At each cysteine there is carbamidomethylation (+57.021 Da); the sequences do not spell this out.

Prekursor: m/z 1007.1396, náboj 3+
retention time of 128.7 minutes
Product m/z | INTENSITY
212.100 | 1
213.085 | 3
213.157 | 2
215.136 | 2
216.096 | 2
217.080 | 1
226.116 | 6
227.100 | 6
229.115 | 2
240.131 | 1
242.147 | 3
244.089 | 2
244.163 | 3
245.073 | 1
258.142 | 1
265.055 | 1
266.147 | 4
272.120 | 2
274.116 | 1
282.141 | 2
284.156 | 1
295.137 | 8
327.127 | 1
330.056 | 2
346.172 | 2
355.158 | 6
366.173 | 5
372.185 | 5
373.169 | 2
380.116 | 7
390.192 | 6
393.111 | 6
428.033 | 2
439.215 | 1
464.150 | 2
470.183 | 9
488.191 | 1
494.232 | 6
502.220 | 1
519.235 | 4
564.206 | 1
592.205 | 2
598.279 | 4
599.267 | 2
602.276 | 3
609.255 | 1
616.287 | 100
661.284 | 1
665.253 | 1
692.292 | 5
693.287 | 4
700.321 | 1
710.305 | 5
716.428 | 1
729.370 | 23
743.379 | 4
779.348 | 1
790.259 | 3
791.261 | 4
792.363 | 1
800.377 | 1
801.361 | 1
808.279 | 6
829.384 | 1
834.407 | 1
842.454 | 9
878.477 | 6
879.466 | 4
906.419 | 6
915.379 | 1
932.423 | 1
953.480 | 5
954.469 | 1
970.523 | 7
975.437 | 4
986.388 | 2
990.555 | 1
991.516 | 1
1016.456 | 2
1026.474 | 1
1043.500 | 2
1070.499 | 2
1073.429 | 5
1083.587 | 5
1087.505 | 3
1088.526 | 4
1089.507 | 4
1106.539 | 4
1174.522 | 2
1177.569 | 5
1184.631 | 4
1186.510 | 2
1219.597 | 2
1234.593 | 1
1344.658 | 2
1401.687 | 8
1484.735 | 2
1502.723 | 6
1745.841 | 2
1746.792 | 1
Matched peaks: [(215.136, "int. TI"), (216.096, "int. QD-CO"), (217.080, "int. DT"), (226.116, "int. PQ"), (227.100, "int. PE"), (242.147, "int. IQ"), (244.089, "int. QD"), (265.055, "b2"), (266.147, "int. PVS-H2O"), (284.156, "int. PVS"), (295.137, "b3-H3PO4"), (355.158, "int. PEQ"), (366.173, "b4-H3PO4"), (372.185, "y3-H2O"), (373.169, "y3-NH3"), (390.192, "y3"), (393.111, "b3"), (464.150, "b4"), (470.183, "int. PEQD"), (494.232, "b5-H3PO4"), (519.235, "y4"), (592.205, "b5"), (598.279, "y5-H2O"), (599.267, "y5-NH3"), (609.255, "b6-H3PO4"), (616.287, "y5"), (710.305, "b7-H3PO4"), (729.370, "y6"), (790.259, "b7-H2O"), (791.261, "b7-NH3"), (808.279, "b7"), (842.454, "y7"), (906.419, "b9-H3PO4"), (953.480, "y8-NH3"), (970.523, "y8"), (986.388, "b9-H2O"), (1073.429, "b10-H2O"), (1083.587, "y9"), (1106.539, "b11-H3PO4"), (1177.569, "b12-H3PO4"), (1184.631, "y10"), (1186.510, "b11-H2O"), (1234.593, "b13-H3PO4"), (1344.658, "y11"), (1401.687, "y12"), (1484.735, "y13-H2O"), (1502.723, "y13")]
Proposed peptide: S(ph)PQAQDTPVSIAGGQTGCTIQLLPEQDK
Assignment confidence: 99%
Modifications: phosphorylation on S1 | Elemental formula: C123H204N35O49PS | Mass error: -1.2 ppm | Neutral mass: 3018.397 Da

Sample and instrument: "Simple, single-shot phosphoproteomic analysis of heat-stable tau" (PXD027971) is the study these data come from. Species listed for the study: Macaca mulatta and Rattus norvegicus. For digestion, trypsin was used. Data were collected on Q Exactive.